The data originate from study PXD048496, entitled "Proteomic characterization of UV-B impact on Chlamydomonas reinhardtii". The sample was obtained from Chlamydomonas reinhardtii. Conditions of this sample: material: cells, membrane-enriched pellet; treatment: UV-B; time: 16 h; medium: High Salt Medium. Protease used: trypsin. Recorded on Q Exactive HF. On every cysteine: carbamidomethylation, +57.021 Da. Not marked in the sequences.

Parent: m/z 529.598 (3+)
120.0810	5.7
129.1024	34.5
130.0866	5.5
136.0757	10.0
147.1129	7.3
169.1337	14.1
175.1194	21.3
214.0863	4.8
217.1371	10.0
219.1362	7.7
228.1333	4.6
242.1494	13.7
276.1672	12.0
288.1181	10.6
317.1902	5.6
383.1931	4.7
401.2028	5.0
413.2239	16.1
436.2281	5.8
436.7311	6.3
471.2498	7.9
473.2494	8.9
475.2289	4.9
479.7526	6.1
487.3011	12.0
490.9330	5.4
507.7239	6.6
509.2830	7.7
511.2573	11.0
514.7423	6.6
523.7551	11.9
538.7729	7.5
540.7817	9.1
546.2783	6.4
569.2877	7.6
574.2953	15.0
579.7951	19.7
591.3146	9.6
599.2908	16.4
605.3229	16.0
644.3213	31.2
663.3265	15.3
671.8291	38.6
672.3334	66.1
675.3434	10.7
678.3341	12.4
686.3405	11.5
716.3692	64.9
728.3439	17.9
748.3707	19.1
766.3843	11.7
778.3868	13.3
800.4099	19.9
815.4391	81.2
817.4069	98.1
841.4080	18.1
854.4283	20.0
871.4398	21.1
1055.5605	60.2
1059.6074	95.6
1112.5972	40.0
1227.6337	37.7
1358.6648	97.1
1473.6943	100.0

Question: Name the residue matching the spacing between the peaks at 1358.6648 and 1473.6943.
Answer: The observed gap, 115.0295, agrees with the residue mass of aspartate (D), 115.0269.

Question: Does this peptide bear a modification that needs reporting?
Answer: Negative.

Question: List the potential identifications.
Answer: LDAEAEERADLQAR [99%]

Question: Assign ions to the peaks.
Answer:
* 175.1194 = y1 +R
* 487.3011 = y4 +LQA
* 479.7526 = y8²⁺
* 579.7951 = y10²⁺ +AE
* 644.3213 = y11²⁺ +E
* 1358.6648 = y12 +A
* 1473.6943 = y13 +D
* 471.2498 = y8-NH3²⁺
* 728.3439 = y13-H2O²⁺

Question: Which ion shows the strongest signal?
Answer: Peak at m/z 1473.6943, assigned y13: the last 13 residues (DAEAEERADLQAR), charge 1+.

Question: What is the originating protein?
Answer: Kinesin associated protein (KAP, Q5G8B9), residues 170 to 183.

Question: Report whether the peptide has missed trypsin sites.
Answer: 1, after R8.

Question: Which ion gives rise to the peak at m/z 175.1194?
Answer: At m/z 175.1194: y1, corresponding to the last residue (R), charge 1+.